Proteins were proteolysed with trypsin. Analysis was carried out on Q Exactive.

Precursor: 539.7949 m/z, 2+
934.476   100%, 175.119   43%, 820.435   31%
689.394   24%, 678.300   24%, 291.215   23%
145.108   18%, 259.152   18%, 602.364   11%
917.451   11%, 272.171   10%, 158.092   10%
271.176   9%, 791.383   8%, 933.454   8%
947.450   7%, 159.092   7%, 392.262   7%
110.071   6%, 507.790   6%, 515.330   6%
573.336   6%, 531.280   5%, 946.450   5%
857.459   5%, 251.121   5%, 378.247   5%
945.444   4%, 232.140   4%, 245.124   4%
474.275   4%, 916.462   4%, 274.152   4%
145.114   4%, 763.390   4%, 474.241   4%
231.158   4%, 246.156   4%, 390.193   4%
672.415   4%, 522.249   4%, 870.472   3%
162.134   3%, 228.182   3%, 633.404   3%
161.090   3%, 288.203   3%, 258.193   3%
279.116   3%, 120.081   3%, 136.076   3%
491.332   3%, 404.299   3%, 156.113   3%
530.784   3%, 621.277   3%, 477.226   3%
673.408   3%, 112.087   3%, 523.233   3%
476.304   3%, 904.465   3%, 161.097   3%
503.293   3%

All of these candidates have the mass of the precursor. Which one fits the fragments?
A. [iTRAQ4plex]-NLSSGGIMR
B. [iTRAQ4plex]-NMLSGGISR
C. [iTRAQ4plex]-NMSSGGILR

Pick C, [iTRAQ4plex]-NMSSGGILR. Number of matched b and y ions: 4 for A, 6 for B and 13 for C.

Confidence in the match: high, 99%
Peak annotations:
175.12,y(1)
288.20,y(2)
515.33,y(5)
602.36,y(6)
689.39,y(7)
820.44,y(8)
259.15,b(1)
390.19,b(2)
477.23,b(3)
621.28,b(5)
678.30,b(6)
791.38,b(7)
904.47,b(8)
158.09,y(1)-NH3
271.18,y(2)-NH3
231.16,a(1)
763.39,a(7)
530.78,prec-H2O^2+
531.28,prec-NH3^2+
112.09,immonium R-NH3
145.11,whole tag